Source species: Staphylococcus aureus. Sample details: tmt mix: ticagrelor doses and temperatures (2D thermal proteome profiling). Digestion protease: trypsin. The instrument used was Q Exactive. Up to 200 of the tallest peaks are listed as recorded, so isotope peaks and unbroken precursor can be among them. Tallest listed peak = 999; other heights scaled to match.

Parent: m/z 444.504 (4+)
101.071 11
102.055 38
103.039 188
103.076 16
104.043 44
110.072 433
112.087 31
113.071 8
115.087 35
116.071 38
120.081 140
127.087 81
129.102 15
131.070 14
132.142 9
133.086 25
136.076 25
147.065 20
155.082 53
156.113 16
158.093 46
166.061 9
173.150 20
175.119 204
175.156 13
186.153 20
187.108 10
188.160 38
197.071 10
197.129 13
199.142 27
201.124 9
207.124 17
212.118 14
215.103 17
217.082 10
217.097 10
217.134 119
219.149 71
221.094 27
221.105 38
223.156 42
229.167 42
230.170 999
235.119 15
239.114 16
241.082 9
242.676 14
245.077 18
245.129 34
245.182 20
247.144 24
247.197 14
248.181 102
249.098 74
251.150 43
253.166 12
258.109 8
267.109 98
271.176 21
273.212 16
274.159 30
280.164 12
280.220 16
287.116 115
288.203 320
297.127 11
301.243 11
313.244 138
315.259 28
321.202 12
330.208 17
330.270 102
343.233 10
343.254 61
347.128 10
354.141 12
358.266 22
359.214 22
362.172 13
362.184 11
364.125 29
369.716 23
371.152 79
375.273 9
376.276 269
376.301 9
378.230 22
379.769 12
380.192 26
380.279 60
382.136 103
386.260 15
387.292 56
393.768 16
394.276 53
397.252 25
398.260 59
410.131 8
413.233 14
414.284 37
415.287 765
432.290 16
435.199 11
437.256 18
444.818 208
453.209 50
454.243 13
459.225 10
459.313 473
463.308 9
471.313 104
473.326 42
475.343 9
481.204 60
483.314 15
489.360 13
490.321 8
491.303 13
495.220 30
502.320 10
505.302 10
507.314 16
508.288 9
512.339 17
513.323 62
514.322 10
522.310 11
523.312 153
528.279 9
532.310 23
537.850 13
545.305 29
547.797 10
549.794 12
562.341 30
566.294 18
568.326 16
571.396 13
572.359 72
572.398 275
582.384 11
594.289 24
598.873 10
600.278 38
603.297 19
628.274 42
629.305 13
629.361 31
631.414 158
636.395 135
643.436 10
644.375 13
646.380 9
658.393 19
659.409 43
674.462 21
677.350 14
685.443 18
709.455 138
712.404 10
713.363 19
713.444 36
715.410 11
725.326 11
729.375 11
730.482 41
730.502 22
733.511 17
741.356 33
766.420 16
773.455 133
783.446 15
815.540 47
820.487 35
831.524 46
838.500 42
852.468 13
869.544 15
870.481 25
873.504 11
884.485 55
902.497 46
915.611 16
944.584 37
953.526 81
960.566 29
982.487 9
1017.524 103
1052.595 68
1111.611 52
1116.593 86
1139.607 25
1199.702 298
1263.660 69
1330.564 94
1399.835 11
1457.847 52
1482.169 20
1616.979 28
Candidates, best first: {"[TMT6plex]-KGPFVDEHLM[Oxidation]K[TMT6plex]": 0.75, "K[TMT6plex]GPFVDEHLM[Oxidation]K[TMT6plex]": 0.25}
Organism: Staphylococcus aureus
Matched peaks, assuming the first: y1 at 376.276, y2 at 523.312, y3 at 636.395, y4 at 773.455, y5 at 902.497, y6 at 1017.524, y7 at 1116.593, y8 at 1263.660, y9^3 at 454.243, b1 at 358.266, b2 at 415.287, b3 at 512.339, b4 at 659.409, b4^2 at 330.208, b6 at 873.504, b6^2 at 437.256, b8 at 1139.607, y2-CH4SO at 459.313, y2-H2O at 505.302, y3-CH4SO at 572.398, y4-CH4SO at 709.455, y5-CH4SO at 838.500, y5-H2O at 884.485, y6-CH4SO at 953.526, y7-CH4SO at 1052.595, y7-H2O^2 at 549.794, b2-NH3 at 398.260, b2-H2O^2 at 199.142, b4-H2O^2 at 321.202, a1 at 330.270, a2 at 387.292, a4 at 631.414, a8 at 1111.611, internal FVD at 362.172, internal EHL-H2O at 362.184, internal DEH-H2O at 364.125, internal EHL at 380.192, internal DEH at 382.136, internal PFVD at 459.225, internal VDEH at 481.204, internal DEHL at 495.220, internal PFVDEH at 725.326, imm E at 102.055, imm H at 110.072, imm F at 120.081, whole tag at 230.170